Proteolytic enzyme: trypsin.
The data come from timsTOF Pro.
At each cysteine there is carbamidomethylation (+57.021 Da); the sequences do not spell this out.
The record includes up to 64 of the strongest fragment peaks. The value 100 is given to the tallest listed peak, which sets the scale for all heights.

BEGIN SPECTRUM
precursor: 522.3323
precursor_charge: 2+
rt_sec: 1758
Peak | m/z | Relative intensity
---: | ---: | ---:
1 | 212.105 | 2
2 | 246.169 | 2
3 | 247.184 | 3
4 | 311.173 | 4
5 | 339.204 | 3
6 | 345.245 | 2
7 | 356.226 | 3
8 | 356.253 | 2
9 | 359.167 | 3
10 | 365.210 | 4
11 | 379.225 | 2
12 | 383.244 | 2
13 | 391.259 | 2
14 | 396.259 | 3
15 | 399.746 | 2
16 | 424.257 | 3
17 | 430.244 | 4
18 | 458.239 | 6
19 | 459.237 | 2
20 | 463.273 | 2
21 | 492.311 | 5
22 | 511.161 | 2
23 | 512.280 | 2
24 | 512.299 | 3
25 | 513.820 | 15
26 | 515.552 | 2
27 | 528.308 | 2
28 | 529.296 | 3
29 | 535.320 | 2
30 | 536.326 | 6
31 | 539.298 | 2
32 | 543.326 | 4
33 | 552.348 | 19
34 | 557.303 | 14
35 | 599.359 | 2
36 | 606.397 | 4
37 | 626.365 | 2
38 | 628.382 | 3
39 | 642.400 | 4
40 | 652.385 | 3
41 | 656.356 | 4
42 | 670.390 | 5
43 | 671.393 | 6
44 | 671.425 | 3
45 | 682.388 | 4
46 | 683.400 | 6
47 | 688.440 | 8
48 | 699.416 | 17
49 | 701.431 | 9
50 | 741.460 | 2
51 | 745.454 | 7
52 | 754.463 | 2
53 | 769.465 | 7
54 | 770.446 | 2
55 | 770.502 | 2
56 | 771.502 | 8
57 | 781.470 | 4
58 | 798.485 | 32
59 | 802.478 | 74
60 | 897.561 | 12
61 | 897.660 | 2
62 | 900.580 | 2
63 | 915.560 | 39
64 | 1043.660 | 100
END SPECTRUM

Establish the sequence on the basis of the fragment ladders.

The precursor is at m/z 522.3323, its charge is 2+, and its neutral mass is 1042.650 Da.

The y series goes from the C-terminus, and its starting value is water plus a proton (19.018):
y? 345.245: +326.227 = a stretch that the mass alone does not identify
y? 492.311: +147.066 = F
y? 688.440: +196.129 = maybe P + V; order not shown
y? 745.454: +57.014 = G
y? 802.478: +57.024 = G
y? 915.560: +113.082 = L/I
The whole peptide (MH+) lies 128.10 above the last y ion, matching K

b-ion series, N-terminus onward, starting at 1.007 (a proton):
b? 356.226: +355.219 = a stretch that the mass alone does not identify
b? 552.348: +196.122 = maybe P + V; order not shown
b? 699.416: +147.068 = F
b? 798.485: +99.069 = V
b? 897.561: +99.076 = V
Delta mass, final b ion to full peptide (MH+ minus water): 128.09 = K

Together the steps give KLGG{196.122}FVVK, with each open stretch written as its mass. Leu and Ile weigh the same, so both are written L.

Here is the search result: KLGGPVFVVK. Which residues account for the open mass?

Gap 196.122 -> PV (196.121)
The whole peptide comes to 1042.654 Da, against 1042.650 measured.

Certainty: secure
Interpreted peaks: 345.25 is y3 | 492.31 is y4 | 688.44 is y6 | 745.45 is y7 | 802.48 is y8 | 915.56 is y9 | 356.23 is b4 | 552.35 is b6 | 699.42 is b7 | 798.49 is b8 | 399.75 is b8++ | 897.56 is b9 | 339.20 is b4-NH3 | 535.32 is b6-NH3 | 682.39 is b7-NH3 | 781.47 is b8-NH3 | 671.43 is a7 | 513.82 is precursor-NH3++ | 1043.66 is precursor